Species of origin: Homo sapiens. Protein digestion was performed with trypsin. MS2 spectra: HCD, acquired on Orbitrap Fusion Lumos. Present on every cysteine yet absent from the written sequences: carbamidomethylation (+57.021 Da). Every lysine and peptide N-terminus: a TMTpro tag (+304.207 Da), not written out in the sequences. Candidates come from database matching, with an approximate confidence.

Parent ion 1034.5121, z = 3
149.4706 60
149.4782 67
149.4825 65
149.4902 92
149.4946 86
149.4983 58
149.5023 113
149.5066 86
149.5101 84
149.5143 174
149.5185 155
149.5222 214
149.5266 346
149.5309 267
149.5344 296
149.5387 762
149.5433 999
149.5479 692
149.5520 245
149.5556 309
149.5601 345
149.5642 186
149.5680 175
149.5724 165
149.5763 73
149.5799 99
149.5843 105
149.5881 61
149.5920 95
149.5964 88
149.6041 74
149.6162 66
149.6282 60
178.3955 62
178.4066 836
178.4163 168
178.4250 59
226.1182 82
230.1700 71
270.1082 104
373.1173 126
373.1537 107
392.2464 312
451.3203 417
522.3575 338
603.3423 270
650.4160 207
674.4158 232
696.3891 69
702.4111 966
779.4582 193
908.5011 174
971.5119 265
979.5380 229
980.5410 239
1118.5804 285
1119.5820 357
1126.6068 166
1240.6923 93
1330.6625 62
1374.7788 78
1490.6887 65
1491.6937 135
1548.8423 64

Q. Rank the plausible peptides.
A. SPNVPGDFPDCPAGM(ox)LFAEEQAK
Confidence: 0.99

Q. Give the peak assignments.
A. 226.1182: int. PAG | 270.1082: int. PGD | 373.1173: int. PDC | 373.1537: int. PAGM(ox) | 392.2464: b(1) | 451.3203: y(1) | 522.3575: y(2) | 603.3423: b(3) | 650.4160: y(3) | 674.4158: a(4) | 702.4111: b(4) | 779.4582: y(4) | 908.5011: y(5) | 971.5119: b(7) | 979.5380: y(6) | 980.5410: y(6) iso1 | 1118.5804: b(8) | 1119.5820: b(8) iso1 | 1126.6068: y(7) | 1330.6625: b(10) | 1490.6887: b(11)

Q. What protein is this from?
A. Ribonucleases P/MRP protein subunit POP1 (POP1, Q99575), residues 656 to 678.